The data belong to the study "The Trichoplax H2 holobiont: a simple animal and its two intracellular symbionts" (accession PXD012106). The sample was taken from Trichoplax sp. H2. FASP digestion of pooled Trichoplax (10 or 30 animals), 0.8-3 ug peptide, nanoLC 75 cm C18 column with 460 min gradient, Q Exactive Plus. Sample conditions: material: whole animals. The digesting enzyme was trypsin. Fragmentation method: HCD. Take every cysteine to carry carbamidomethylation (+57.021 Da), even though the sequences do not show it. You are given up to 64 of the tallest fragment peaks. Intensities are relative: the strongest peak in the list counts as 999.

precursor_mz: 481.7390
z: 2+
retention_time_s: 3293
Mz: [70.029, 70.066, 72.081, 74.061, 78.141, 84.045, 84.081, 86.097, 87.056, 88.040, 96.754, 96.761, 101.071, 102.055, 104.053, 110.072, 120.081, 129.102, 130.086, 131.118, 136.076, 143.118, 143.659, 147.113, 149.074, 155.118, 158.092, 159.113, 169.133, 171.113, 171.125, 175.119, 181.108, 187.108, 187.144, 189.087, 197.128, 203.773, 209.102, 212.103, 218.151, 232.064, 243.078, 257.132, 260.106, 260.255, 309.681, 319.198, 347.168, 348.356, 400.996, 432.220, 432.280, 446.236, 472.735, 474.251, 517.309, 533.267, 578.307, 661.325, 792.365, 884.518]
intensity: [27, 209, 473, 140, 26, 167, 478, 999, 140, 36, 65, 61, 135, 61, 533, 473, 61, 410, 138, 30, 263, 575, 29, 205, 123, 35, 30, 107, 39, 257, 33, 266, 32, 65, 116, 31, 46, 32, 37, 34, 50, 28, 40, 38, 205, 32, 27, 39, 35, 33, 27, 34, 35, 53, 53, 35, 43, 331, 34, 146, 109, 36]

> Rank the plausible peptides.
AVMQSVGDR
Probability correct: 99%

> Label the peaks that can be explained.
72.081 immonium V | 84.045 immonium Q-NH3 | 88.040 immonium D | 101.071 immonium Q | 104.053 immonium M | 143.118 a2 | 158.092 y1-NH3 | 171.113 b2 | 175.119 y1 | 347.168 y3 | 446.236 y4 | 472.735 prec-H2O(2+) | 533.267 y5 | 661.325 y6 | 792.365 y7